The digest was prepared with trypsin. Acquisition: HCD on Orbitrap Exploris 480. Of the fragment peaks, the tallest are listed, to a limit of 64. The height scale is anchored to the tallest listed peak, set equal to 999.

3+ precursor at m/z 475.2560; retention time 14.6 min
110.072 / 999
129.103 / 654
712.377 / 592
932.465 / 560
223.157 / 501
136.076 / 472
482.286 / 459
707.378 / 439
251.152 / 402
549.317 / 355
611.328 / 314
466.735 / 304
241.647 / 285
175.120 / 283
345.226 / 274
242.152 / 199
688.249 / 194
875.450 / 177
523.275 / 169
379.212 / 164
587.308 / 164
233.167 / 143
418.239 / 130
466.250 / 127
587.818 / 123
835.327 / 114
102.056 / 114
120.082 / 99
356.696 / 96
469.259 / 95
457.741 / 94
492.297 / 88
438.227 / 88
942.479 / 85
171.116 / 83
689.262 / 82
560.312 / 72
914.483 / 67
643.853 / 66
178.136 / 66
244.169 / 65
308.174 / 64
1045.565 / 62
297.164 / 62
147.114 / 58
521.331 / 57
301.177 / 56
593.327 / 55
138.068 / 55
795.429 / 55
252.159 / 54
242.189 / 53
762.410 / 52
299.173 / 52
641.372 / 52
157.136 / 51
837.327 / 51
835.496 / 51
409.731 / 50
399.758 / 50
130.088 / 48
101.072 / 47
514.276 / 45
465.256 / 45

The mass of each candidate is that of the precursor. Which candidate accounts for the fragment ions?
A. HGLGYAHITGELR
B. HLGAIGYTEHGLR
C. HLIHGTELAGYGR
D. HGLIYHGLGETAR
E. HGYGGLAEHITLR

Option B: HLGAIGYTEHGLR. The b and y ions that match come to 3 for A, 20 for B, 4 for C, 3 for D and 2 for E.

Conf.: 0.99
Fragment matches:
Imm-E 102.06
Imm-H 110.07
Imm-Y 136.08
int(LG) 171.12
y1 175.12
a2 223.16
y4^2+ 241.65
int(LGA) 242.15
b2 251.15
y5-H2O^2+ 297.16
int(GAIG) 299.17
b3 308.17
y3 345.23
b7^2+ 356.70
b4 379.21
y7^2+ 438.23
y4-NH3 465.26
y8^2+ 466.74
prec-H2O^3+ 469.26
y4 482.29
b5 492.30
y9-H2O^2+ 514.28
y9^2+ 523.28
b6 549.32
y11^2+ 587.31
y5-H2O 593.33
y5 611.33
y12^2+ 643.85
b7 712.38
b8-H2O 795.43
y7 875.45
a9 914.48
y8 932.47
b9 942.48